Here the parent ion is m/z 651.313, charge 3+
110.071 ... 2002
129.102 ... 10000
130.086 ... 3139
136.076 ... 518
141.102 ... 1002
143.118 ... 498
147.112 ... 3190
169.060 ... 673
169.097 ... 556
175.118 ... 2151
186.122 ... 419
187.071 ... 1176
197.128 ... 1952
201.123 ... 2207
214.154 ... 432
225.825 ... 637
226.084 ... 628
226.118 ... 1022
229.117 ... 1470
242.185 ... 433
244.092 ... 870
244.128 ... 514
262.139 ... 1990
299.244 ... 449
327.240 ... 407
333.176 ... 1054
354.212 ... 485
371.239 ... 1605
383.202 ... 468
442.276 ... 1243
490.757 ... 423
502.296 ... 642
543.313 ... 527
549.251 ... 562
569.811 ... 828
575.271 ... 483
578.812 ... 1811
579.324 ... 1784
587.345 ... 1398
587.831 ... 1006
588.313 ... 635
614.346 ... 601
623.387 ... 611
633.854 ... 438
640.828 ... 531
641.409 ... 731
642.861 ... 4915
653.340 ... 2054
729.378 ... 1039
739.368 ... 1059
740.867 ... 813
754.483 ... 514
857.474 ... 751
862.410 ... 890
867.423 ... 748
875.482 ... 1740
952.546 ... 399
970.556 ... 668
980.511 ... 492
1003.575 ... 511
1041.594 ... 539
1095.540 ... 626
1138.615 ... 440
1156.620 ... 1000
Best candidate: VENEAEK[Carbamidomethyl]DLQC[Carbamidomethyl]HAPVR (probable)
Chemical formula: C80H130N26O29S
Theoretical neutral mass: 1950.9218 Da
Share of listed intensity explained: 23%
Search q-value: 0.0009
Organism: Homo sapiens
Order taken from the database: V1-E2, N3-E4, A5-E6, C11-H12, P14-V15
Fragment annotation: 110.071 is immonium H | 175.118 is y1 | 186.122 is y3²⁺ | 201.123 is a2 | 229.117 is b2 | 354.212 is y3-NH3 | 371.239 is y3 | 442.276 is y4 | 490.757 is y8²⁺ | 640.828 is y10²⁺ | 739.368 is y6 | 740.867 is y12²⁺ | 862.410 is y14²⁺ | 867.423 is y7 | 980.511 is y8 | 1095.540 is y9

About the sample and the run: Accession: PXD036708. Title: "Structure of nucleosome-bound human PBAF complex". Organism of origin: Homo sapiens. Conditions of this sample: strain: Expi293F; material: purified recombinant PBAF complex bound to acetylated nucleosome; treatment: DSS cross-linking with ADP-BeF3. The proteins were cleaved with trypsin. MS instrument: Q Exactive | fragmentation: HCD.